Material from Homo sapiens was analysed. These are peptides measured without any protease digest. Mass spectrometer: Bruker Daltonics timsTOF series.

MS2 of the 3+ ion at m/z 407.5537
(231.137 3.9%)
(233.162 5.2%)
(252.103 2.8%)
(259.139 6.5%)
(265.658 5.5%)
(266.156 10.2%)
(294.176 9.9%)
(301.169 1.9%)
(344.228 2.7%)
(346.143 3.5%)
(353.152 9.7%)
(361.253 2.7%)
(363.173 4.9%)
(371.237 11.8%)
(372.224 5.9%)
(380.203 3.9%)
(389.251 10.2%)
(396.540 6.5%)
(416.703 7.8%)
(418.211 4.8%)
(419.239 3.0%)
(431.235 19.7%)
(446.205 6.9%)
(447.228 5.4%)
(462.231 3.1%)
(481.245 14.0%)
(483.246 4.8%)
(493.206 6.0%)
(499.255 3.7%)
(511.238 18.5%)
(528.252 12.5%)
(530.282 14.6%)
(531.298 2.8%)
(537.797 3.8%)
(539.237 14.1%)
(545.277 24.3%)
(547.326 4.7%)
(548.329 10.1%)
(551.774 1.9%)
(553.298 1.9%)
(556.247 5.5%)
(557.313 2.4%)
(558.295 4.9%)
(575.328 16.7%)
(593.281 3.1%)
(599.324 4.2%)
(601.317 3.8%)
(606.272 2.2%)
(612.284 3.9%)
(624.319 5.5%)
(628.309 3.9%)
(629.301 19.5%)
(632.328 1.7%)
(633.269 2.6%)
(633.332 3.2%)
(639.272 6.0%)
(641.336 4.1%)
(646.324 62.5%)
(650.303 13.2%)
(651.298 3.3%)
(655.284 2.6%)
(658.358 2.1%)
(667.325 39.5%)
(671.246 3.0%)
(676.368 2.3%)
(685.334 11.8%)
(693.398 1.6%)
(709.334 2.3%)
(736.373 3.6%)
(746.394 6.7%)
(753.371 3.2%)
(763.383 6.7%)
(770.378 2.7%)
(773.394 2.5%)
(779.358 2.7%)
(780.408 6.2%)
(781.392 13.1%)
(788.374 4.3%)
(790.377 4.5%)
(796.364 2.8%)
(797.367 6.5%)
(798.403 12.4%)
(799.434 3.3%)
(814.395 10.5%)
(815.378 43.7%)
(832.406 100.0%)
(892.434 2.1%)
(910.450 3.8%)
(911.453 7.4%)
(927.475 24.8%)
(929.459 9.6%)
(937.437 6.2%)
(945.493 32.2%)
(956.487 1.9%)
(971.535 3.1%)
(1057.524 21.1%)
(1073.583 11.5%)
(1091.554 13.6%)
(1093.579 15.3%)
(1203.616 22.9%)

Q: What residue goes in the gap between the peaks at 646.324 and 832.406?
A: A difference of 186.082 is observed; it matches tryptophan (W), residue mass 186.079.

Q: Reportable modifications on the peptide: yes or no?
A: No.

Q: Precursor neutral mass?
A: 1219.639 Da. Working: subtract the proton mass 1.00728 from the m/z, then multiply by 3.

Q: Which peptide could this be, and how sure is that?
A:
- KFIWTNHKF (prob. 0.99)

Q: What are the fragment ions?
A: y2 (294.176) | y3 (431.235) | y4 (545.277) | y5 (646.324) | y6 (832.406) | y6²⁺ (416.703) | y7 (945.493) | b3 (389.251) | b4 (575.328) | b5 (676.368) | b7 (927.475) | y4-NH3 (528.252) | y5-H2O (628.309) | y5-NH3 (629.301) | y6-H2O (814.395) | y6-NH3 (815.378) | b2-NH3 (259.139) | b3-H2O (371.237) | b3-NH3 (372.224) | b4-H2O (557.313) | b5-H2O (658.358) | b6-NH3 (773.394) | b7-NH3 (910.450) | a3 (361.253) | a4 (547.326) | int. NH (252.103) | int. HK (266.156) | int. TNH (353.152) | int. NHK (380.203) | int. FIW (447.228) | int. TNHK (481.245) | int. WTNH (539.237)

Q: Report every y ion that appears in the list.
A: y2, y3, y4, y5, y6 and y7.

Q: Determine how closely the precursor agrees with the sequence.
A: The calculated value is m/z 407.5573, and the resulting error is -8.9 ppm.